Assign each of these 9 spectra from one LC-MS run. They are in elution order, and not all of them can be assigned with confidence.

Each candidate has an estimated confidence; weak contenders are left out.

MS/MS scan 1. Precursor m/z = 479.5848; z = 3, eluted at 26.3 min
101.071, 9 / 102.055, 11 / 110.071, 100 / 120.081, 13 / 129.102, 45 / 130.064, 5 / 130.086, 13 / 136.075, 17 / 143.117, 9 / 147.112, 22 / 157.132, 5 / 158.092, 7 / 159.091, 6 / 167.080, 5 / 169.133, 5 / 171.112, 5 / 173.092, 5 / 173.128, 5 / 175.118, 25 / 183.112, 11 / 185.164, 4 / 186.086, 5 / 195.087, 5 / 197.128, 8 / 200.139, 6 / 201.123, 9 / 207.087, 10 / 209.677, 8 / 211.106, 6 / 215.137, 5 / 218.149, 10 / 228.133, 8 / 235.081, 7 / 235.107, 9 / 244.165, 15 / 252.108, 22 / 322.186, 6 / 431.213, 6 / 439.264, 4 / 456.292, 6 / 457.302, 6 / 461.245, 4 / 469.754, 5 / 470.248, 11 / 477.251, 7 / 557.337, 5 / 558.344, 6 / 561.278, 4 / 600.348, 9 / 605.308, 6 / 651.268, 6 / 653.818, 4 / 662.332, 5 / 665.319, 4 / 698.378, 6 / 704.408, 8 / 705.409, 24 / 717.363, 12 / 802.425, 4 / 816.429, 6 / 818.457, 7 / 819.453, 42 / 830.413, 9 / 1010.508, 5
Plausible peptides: no reliable match

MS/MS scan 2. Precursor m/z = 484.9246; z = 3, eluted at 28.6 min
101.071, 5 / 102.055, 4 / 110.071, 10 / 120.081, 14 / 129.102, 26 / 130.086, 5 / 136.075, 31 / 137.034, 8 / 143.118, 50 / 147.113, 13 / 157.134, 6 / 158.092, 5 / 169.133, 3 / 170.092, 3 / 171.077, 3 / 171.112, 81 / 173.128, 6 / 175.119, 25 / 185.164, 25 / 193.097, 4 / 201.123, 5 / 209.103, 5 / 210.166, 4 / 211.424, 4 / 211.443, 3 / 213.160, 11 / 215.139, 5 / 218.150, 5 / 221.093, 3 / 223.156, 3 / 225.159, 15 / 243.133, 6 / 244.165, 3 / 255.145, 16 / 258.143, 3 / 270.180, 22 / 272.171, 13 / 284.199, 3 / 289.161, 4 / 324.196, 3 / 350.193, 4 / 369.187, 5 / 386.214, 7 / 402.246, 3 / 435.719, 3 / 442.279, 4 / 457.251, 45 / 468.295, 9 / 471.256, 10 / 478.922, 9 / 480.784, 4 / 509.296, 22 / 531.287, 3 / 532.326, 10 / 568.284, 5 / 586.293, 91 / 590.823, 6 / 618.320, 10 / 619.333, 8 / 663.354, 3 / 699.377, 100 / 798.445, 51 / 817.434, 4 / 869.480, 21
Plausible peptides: unassigned

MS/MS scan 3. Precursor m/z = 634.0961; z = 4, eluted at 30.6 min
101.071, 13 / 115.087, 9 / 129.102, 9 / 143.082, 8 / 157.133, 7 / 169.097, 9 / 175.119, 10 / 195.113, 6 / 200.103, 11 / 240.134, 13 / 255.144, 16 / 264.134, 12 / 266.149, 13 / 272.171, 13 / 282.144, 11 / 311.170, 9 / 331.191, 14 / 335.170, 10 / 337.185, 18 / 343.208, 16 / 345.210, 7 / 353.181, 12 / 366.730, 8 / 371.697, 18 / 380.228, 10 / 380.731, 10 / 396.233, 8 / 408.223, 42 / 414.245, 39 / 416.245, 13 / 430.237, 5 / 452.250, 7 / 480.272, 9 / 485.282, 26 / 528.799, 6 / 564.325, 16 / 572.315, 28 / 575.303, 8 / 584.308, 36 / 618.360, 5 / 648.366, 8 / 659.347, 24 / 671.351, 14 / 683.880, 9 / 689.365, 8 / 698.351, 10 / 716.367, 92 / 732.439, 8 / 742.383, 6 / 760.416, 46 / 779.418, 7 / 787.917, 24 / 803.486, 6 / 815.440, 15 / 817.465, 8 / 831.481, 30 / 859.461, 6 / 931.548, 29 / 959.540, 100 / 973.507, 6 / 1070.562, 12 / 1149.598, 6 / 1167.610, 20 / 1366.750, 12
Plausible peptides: no reliable match

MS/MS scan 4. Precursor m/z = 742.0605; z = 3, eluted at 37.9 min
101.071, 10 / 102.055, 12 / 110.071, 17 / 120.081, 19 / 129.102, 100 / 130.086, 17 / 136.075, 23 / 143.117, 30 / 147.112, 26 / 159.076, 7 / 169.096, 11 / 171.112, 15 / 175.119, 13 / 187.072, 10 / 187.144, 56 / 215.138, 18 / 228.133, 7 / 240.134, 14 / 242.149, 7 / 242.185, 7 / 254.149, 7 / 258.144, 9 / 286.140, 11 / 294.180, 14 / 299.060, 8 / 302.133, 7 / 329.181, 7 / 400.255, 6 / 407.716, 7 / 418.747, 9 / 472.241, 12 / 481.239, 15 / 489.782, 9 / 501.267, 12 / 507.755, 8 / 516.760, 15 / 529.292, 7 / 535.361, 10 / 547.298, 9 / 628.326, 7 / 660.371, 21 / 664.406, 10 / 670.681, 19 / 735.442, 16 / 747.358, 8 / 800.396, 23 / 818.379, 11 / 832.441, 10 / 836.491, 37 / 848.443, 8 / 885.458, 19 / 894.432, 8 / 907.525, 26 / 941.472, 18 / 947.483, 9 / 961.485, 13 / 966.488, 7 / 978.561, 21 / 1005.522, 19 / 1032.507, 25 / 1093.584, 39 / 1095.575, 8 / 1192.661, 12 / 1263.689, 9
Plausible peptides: unknown

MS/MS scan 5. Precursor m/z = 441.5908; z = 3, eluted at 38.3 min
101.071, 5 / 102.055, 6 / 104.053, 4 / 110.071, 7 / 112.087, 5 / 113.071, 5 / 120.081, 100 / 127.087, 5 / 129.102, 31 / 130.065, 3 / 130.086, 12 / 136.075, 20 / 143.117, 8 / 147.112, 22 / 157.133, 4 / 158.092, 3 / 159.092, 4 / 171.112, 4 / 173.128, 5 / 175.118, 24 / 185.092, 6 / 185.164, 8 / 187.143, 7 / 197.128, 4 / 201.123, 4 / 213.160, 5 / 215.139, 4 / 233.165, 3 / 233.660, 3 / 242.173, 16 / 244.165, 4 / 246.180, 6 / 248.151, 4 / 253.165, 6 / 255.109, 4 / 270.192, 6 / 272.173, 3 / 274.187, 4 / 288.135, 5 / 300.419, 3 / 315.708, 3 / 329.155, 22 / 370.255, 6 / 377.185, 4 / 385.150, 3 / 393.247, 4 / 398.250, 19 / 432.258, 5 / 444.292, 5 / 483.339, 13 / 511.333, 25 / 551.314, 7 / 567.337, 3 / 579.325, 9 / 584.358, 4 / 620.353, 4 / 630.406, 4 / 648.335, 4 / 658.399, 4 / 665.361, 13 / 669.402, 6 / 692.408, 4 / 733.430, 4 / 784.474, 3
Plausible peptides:
* LRQIFNGTFVK (confidence 98%)
Elemental formula: C62H99N17O15
Intensity explained: 54%
Protein match: Large ribosomal subunit protein uL30 (Rpl7, P14148)
Species: Mus musculus
Fragment matches:
101.071, 5 (Q immonium) / 102.055, 6 (unassigned) / 104.053, 4 (unassigned) / 110.071, 7 (unassigned) / 112.087, 5 (R-NH3 immonium) / 113.071, 5 (unassigned) / 120.081, 100 (F immonium) / 127.087, 5 (b2-NH3^2) / 129.102, 31 (y1-H2O) / 130.065, 3 (unassigned) / 130.086, 12 (y1-NH3) / 136.075, 20 (unassigned) / 143.117, 8 (unassigned) / 147.112, 22 (y1) / 157.133, 4 (unassigned) / 158.092, 3 (unassigned) / 159.092, 4 (unassigned) / 171.112, 4 (unassigned) / 173.128, 5 (unassigned) / 175.118, 24 (unassigned) / 185.092, 6 (unassigned) / 185.164, 8 (unassigned) / 187.143, 7 (unassigned) / 197.128, 4 (y3^2) / 201.123, 4 (unassigned) / 213.160, 5 (unassigned) / 215.139, 4 (unassigned) / 233.165, 3 (unassigned) / 233.660, 3 (unassigned) / 242.173, 16 (unassigned) / 244.165, 4 (unassigned) / 246.180, 6 (y2) / 248.151, 4 (unassigned) / 253.165, 6 (b2-NH3) / 255.109, 4 (unassigned) / 270.192, 6 (b2) / 272.173, 3 (unassigned) / 274.187, 4 (unassigned) / 288.135, 5 (unassigned) / 300.419, 3 (unassigned) / 315.708, 3 (unassigned) / 329.155, 22 (unassigned) / 370.255, 6 (a3) / 377.185, 4 (unassigned) / 385.150, 3 (unassigned) / 393.247, 4 (y3) / 398.250, 19 (b3) / 432.258, 5 (unassigned) / 444.292, 5 (unassigned) / 483.339, 13 (a4) / 511.333, 25 (b4) / 551.314, 7 (y5) / 567.337, 3 (unassigned) / 579.325, 9 (unassigned) / 584.358, 4 (unassigned) / 620.353, 4 (unassigned) / 630.406, 4 (a5) / 648.335, 4 (y6-NH3) / 658.399, 4 (b5) / 665.361, 13 (y6) / 669.402, 6 (unassigned) / 692.408, 4 (unassigned) / 733.430, 4 (unassigned) / 784.474, 3 (unassigned)

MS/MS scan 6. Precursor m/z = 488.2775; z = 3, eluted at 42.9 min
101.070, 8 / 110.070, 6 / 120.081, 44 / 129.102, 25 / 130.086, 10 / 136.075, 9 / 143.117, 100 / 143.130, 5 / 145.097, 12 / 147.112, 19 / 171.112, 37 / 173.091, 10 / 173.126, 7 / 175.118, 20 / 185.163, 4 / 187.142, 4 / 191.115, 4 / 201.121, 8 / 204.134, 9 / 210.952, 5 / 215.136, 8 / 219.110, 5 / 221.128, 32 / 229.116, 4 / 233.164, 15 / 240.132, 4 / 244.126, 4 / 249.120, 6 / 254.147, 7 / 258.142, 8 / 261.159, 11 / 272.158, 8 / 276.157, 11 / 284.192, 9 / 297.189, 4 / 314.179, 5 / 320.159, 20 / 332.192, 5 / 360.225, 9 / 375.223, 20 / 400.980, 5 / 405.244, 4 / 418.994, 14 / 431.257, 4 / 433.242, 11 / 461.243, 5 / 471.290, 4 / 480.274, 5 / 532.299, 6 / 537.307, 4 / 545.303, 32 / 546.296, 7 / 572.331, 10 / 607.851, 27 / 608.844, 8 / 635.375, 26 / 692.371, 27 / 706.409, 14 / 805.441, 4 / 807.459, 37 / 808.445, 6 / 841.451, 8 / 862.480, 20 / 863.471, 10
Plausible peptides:
* TFAATIPRPFSVR (confidence 30%)
Fragment matches:
101.070, 8 (unassigned) / 110.070, 6 (unassigned) / 120.081, 44 (F immonium) / 129.102, 25 (unassigned) / 130.086, 10 (unassigned) / 136.075, 9 (unassigned) / 143.117, 100 (unassigned) / 143.130, 5 (unassigned) / 145.097, 12 (unassigned) / 147.112, 19 (unassigned) / 171.112, 37 (unassigned) / 173.091, 10 (unassigned) / 173.126, 7 (unassigned) / 175.118, 20 (y1) / 185.163, 4 (unassigned) / 187.142, 4 (unassigned) / 191.115, 4 (unassigned) / 201.121, 8 (unassigned) / 204.134, 9 (unassigned) / 210.952, 5 (unassigned) / 215.136, 8 (unassigned) / 219.110, 5 (unassigned) / 221.128, 32 (a2) / 229.116, 4 (unassigned) / 233.164, 15 (unassigned) / 240.132, 4 (unassigned) / 244.126, 4 (unassigned) / 249.120, 6 (b2) / 254.147, 7 (unassigned) / 258.142, 8 (unassigned) / 261.159, 11 (unassigned) / 272.158, 8 (unassigned) / 276.157, 11 (unassigned) / 284.192, 9 (unassigned) / 297.189, 4 (unassigned) / 314.179, 5 (unassigned) / 320.159, 20 (b3) / 332.192, 5 (unassigned) / 360.225, 9 (unassigned) / 375.223, 20 (unassigned) / 400.980, 5 (unassigned) / 405.244, 4 (unassigned) / 418.994, 14 (unassigned) / 431.257, 4 (unassigned) / 433.242, 11 (unassigned) / 461.243, 5 (unassigned) / 471.290, 4 (unassigned) / 480.274, 5 (unassigned) / 532.299, 6 (unassigned) / 537.307, 4 (unassigned) / 545.303, 32 (unassigned) / 546.296, 7 (unassigned) / 572.331, 10 (y10^2) / 607.851, 27 (y11^2) / 608.844, 8 (unassigned) / 635.375, 26 (unassigned) / 692.371, 27 (unassigned) / 706.409, 14 (unassigned) / 805.441, 4 (unassigned) / 807.459, 37 (unassigned) / 808.445, 6 (unassigned) / 841.451, 8 (b8-NH3) / 862.480, 20 (unassigned) / 863.471, 10 (unassigned)

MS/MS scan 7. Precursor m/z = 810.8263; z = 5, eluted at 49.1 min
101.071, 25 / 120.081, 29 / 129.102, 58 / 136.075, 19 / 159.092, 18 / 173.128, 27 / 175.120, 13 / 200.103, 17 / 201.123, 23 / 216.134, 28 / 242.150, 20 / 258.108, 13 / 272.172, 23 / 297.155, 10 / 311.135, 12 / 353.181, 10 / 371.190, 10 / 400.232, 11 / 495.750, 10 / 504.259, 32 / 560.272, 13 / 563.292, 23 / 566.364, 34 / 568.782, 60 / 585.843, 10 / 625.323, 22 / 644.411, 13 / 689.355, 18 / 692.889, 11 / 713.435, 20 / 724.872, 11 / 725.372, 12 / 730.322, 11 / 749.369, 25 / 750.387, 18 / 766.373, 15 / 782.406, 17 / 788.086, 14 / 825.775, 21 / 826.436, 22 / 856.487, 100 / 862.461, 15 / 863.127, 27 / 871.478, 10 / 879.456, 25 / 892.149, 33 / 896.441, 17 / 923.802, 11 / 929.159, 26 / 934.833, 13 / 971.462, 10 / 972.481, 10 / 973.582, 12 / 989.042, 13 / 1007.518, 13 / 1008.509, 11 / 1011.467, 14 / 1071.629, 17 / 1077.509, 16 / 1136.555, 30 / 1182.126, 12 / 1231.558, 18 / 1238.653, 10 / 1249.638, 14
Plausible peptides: unassigned
A peptide near this m/z would explain some peaks: GTWEKPGGASPMGYDFWYQPR [z=3] - y1 175.12, y2 272.17, y3 400.23, y4 563.29, y5 749.37, y6 896.44, b10 971.46, y7 1011.47, y9 1231.56

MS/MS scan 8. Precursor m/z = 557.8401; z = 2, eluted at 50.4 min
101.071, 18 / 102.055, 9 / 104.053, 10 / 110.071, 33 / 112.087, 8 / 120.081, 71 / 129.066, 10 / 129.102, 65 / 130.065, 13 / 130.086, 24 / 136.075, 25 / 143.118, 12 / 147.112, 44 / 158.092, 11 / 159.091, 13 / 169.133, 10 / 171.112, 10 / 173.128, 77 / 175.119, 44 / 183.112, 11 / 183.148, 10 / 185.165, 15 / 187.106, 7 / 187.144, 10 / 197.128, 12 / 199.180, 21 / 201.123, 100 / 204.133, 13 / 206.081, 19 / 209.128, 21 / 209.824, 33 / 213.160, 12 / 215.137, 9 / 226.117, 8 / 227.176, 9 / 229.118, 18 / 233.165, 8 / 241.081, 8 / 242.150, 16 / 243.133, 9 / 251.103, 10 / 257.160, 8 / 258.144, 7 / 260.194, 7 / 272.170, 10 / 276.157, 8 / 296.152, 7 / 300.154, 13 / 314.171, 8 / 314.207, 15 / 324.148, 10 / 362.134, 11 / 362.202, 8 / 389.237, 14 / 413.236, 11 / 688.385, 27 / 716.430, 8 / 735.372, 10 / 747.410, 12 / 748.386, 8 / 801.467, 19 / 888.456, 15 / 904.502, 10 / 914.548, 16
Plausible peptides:
* SILIGEILEK (confidence 90%)
Elemental formula: C51H91N11O16
Intensity explained: 40%
Protein match: mRNA cap guanine-N(7) methyltransferase (Rnmt, Q9D0L8)
Species: Mus musculus
Fragment matches:
101.071, 18 (unassigned) / 102.055, 9 (E immonium) / 104.053, 10 (unassigned) / 110.071, 33 (unassigned) / 112.087, 8 (unassigned) / 120.081, 71 (unassigned) / 129.066, 10 (unassigned) / 129.102, 65 (y1-H2O) / 130.065, 13 (unassigned) / 130.086, 24 (y1-NH3) / 136.075, 25 (unassigned) / 143.118, 12 (unassigned) / 147.112, 44 (y1) / 158.092, 11 (unassigned) / 159.091, 13 (unassigned) / 169.133, 10 (unassigned) / 171.112, 10 (unassigned) / 173.128, 77 (a2) / 175.119, 44 (unassigned) / 183.112, 11 (b2-H2O) / 183.148, 10 (unassigned) / 185.165, 15 (unassigned) / 187.106, 7 (unassigned) / 187.144, 10 (unassigned) / 197.128, 12 (unassigned) / 199.180, 21 (unassigned) / 201.123, 100 (b2) / 204.133, 13 (unassigned) / 206.081, 19 (unassigned) / 209.128, 21 (unassigned) / 209.824, 33 (unassigned) / 213.160, 12 (unassigned) / 215.137, 9 (unassigned) / 226.117, 8 (unassigned) / 227.176, 9 (unassigned) / 229.118, 18 (unassigned) / 233.165, 8 (unassigned) / 241.081, 8 (unassigned) / 242.150, 16 (unassigned) / 243.133, 9 (unassigned) / 251.103, 10 (unassigned) / 257.160, 8 (unassigned) / 258.144, 7 (y2-H2O) / 260.194, 7 (unassigned) / 272.170, 10 (unassigned) / 276.157, 8 (y2) / 296.152, 7 (unassigned) / 300.154, 13 (internal IGE) / 314.171, 8 (unassigned) / 314.207, 15 (b3) / 324.148, 10 (unassigned) / 362.134, 11 (unassigned) / 362.202, 8 (unassigned) / 389.237, 14 (y3) / 413.236, 11 (internal LIGE) / 688.385, 27 (y6) / 716.430, 8 (unassigned) / 735.372, 10 (unassigned) / 747.410, 12 (unassigned) / 748.386, 8 (unassigned) / 801.467, 19 (y7) / 888.456, 15 (unassigned) / 904.502, 10 (unassigned) / 914.548, 16 (y8)

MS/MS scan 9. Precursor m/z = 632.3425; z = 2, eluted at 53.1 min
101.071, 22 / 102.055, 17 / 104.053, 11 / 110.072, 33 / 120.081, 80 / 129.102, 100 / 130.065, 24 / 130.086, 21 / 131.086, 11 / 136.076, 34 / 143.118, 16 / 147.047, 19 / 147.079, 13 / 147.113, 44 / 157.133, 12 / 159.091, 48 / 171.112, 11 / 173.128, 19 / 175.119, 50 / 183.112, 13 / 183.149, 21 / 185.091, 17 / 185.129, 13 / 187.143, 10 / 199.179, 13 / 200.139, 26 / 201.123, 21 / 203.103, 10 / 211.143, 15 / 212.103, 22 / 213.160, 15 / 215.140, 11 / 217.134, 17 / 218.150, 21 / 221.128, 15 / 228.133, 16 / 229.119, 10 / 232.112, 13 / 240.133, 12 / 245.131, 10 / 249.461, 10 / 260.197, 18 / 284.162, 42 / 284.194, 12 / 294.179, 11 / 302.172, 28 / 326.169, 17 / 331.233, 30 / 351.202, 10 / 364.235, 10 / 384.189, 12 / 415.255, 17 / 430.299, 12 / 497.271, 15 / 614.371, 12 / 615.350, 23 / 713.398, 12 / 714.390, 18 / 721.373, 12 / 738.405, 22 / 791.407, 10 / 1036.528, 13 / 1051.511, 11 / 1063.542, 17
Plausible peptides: unidentified

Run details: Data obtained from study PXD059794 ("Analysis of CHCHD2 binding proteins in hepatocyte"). Biological source: Mus musculus. Experimental condition: material: primary hepatocytes; genotype: overexpression of human CHCHD2 (adenovirus); extract: co-immunoprecipitation eluate. Digestion protease: trypsin. The spectra were recorded on Q Exactive HF.